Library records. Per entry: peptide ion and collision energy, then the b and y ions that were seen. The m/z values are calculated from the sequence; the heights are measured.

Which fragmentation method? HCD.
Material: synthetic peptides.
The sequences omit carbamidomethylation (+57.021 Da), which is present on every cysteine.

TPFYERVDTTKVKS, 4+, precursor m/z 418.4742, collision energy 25
106.050;40 y1 / 199.108;70 b2 / 234.145;50 y2 /
332.205;90 y6²⁺ / 333.213;40 y3 / 345.205;10 y9³⁺ /
388.219;20 y10³⁺ / 442.574;140 y11³⁺ / 461.308;40 y4 /
491.596;549 y12³⁺ / 504.743;60 b8²⁺ / 517.304;10 y9²⁺ /
522.616;10 b13³⁺ / 523.947;999 y13³⁺ / 555.267;20 b9²⁺ /
562.356;10 y5 / 581.825;110 y10²⁺ / 663.357;220 y11²⁺ /
736.891;100 y12²⁺

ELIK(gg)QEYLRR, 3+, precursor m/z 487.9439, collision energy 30
175.119;90 y1 / 243.134;80 b2 / 304.187;90 y4²⁺ /
368.709;100 y5²⁺ / 432.738;559 y6²⁺ / 553.807;889 y7²⁺ /
607.367;20 y4 / 610.349;999 y8²⁺ / 644.356;10 b9²⁺ /
666.891;120 y9²⁺

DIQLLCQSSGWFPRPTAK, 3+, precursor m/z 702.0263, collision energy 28
147.113;80 y1 / 229.118;250 b2 / 335.206;20 y6²⁺ /
357.177;649 b3 / 408.740;30 y7²⁺ / 416.250;40 y4 /
470.261;350 b4 / 530.290;30 y9²⁺ / 573.806;40 y10²⁺ /
583.345;100 b5 / 617.322;200 y11²⁺ / 669.404;330 y6 /
681.352;250 y12²⁺ / 743.376;30 b6 / 761.367;999 y13²⁺ /
816.473;190 y7 / 817.909;789 y14²⁺ / 874.451;589 y15²⁺ /
938.480;310 y16²⁺ / 979.483;30 b17²⁺ / 1002.552;40 y8 /
1059.573;100 y9 / 1146.605;80 y10 / 1233.637;150 y11 /
1361.696;40 y12 / 1521.727;30 y13

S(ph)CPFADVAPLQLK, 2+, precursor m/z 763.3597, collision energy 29
147.113;90 y1 / 260.197;100 y2 / 328.036;80 b2 /
388.255;70 y3 / 425.089;20 b3 / 598.392;559 y5 /
599.845;999 y11²⁺ / 669.429;400 y6 / 679.860;40 y12²⁺ /
768.498;210 y7 / 883.525;450 y8 / 954.562;470 y9 /
1101.630;400 y10 / 1198.683;430 y11

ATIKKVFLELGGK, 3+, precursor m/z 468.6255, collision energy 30
147.113;360 y1 / 173.092;360 b2 / 187.624;30 y4²⁺ /
204.134;210 y2 / 261.156;679 y3 / 308.687;40 y6²⁺ /
321.221;50 b6²⁺ / 374.240;729 y4 / 382.221;70 y7²⁺ /
394.755;60 b7²⁺ / 414.271;30 b4 / 451.297;20 b8²⁺ /
495.803;210 y9²⁺ / 503.282;769 y5 / 515.818;90 b9²⁺ /
542.366;100 b5 / 559.850;759 y10²⁺ / 572.360;40 b10²⁺ /
616.366;999 y6 / 629.382;70 b12²⁺ / 641.434;150 b6 /
666.916;250 y12²⁺ / 763.435;420 y7 / 788.503;70 b7 /
862.503;320 y8 / 901.587;30 b8 / 990.598;240 y9 /
1030.630;30 b9 / 1118.693;40 y10

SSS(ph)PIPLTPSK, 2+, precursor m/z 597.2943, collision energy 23
147.113;20 y1 / 175.071;100 b2 / 331.198;320 y3 /
342.070;120 b3 / 426.763;60 y8²⁺ / 432.245;120 y4 /
510.262;120 y9²⁺ / 545.329;20 y5 / 552.207;330 b5 /
553.778;20 y10²⁺ / 642.382;999 y6 / 755.466;20 y7 /
762.343;60 b7 / 852.519;330 y8 / 863.391;100 b8 /
1019.517;50 y9

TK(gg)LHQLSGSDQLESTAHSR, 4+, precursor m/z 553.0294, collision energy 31
175.119;60 y1 / 200.109;60 y3²⁺ / 235.627;40 y4²⁺ /
262.151;150 y2 / 286.151;100 y5²⁺ / 297.672;20 b4²⁺ /
329.667;170 y6²⁺ / 344.193;110 b2 / 361.701;310 b5²⁺ /
394.188;110 y7²⁺ / 399.210;230 y3 / 418.243;110 b6²⁺ /
450.730;90 y8²⁺ / 457.277;40 b3 / 458.880;20 y13³⁺ /
461.759;100 b7²⁺ / 470.247;320 y4 / 490.270;120 b8²⁺ /
514.760;60 y9²⁺ / 533.786;100 b9²⁺ / 539.261;110 y15³⁺ /
571.295;310 y5 / 572.273;100 y10²⁺ / 584.947;70 y16³⁺ /
591.299;360 b10²⁺ / 594.336;210 b4 / 615.789;60 y11²⁺ /
622.642;110 y17³⁺ / 644.300;190 y12²⁺ / 655.328;569 b11²⁺ /
658.327;999 y6 / 687.816;430 y13²⁺ / 703.354;130 y18³⁺ /
711.870;140 b12²⁺ / 722.394;110 b5 / 744.358;160 y14²⁺ /
776.392;30 b13²⁺ / 787.369;819 y7 / 808.387;40 y15²⁺ /
835.478;70 b6 / 900.453;170 y8 / 922.510;50 b7 /
1028.512;30 y9 / 1181.591;50 b10 / 1309.650;20 b11

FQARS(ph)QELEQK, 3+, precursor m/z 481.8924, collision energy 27
147.113;120 y1 / 275.171;140 y2 / 276.134;240 b2 /
404.214;80 y3 / 464.190;60 b7²⁺ / 517.298;170 y4 /
549.253;40 y8²⁺ / 584.772;999 y9²⁺ / 646.341;60 y5 /
648.801;60 y10²⁺ / 927.372;40 b7 / 1040.456;20 b8

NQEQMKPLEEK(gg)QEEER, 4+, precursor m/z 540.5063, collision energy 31
175.119;140 y1 / 243.109;250 b2 / 304.162;250 y2 /
433.204;360 y3 / 466.725;180 y6²⁺ / 467.560;190 y10³⁺ /
500.210;40 b4 / 510.258;80 y11³⁺ / 531.247;150 y7²⁺ /
553.938;150 y12³⁺ / 562.247;679 y4 / 595.768;120 y8²⁺ /
596.625;160 y13³⁺ / 639.639;90 y14³⁺ / 652.310;160 y9²⁺ /
690.305;500 y5 / 700.836;999 y10²⁺ / 764.884;130 y11²⁺ /
830.404;140 y12²⁺ / 932.443;100 y6 / 1061.486;50 y7 /
1190.528;50 y8

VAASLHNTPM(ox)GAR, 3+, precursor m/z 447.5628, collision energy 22
171.113;230 b2 / 242.150;20 b3 / 274.136;40 y5²⁺ /
397.711;10 b8²⁺ / 450.213;70 y4 / 506.753;30 y9²⁺ /
547.266;50 y5 / 548.266;10 b11²⁺ / 550.269;120 y10²⁺ /
585.788;999 y11²⁺ / 621.306;619 y12²⁺ / 648.313;20 y6 /
762.356;30 y7

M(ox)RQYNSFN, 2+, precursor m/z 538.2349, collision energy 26
133.061;320 y1 / 280.129;140 y2 / 304.144;70 b2 /
355.158;180 b5²⁺ / 367.161;50 y3 / 398.674;579 b6²⁺ /
432.202;140 b3 / 472.208;40 b7²⁺ / 481.204;20 y4 /
595.266;340 b4 / 709.309;629 b5 / 796.341;999 b6 /
943.409;380 b7

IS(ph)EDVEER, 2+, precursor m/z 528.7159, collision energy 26
175.119;250 y1 / 281.090;290 b2 / 304.162;470 y2 /
433.204;579 y3 / 525.159;80 b4 / 532.273;490 y4 /
647.299;669 y5 / 776.342;639 y6 / 943.340;999 y7

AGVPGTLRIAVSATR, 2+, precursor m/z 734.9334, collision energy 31
129.066;25 b2 / 175.119;999 y1 / 228.134;175 b3 /
276.167;75 y2 / 325.187;50 b4 / 347.204;75 y3 /
434.236;150 y4 / 493.809;100 y9²⁺ / 533.304;100 y5 /
596.340;25 b7 / 604.341;425 y6 / 621.370;899 y12²⁺ /
670.904;75 y13²⁺ / 699.415;50 y14²⁺ / 717.425;425 y7 /
752.441;125 b8 / 936.562;50 b10 / 1035.631;100 b11 /
1122.663;75 b12 / 1193.700;100 b13 / 1241.732;50 y12 /
1294.748;325 b14

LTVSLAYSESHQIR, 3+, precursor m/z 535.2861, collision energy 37
175.119;190 y1 / 215.139;290 b2 / 277.164;30 y4²⁺ /
288.203;100 y2 / 320.680;50 y5²⁺ / 385.201;30 y6²⁺ /
401.239;20 b4 / 416.262;160 y3 / 428.717;220 y7²⁺ /
510.249;260 y8²⁺ / 545.767;240 y9²⁺ / 553.320;190 y4 /
602.309;70 y10²⁺ / 640.353;470 y5 / 645.826;90 y11²⁺ /
695.360;30 y12²⁺ / 769.395;270 y6 / 856.427;999 y7 /
1019.490;769 y8 / 1090.528;589 y9 / 1203.612;80 y10 /
1290.644;140 y11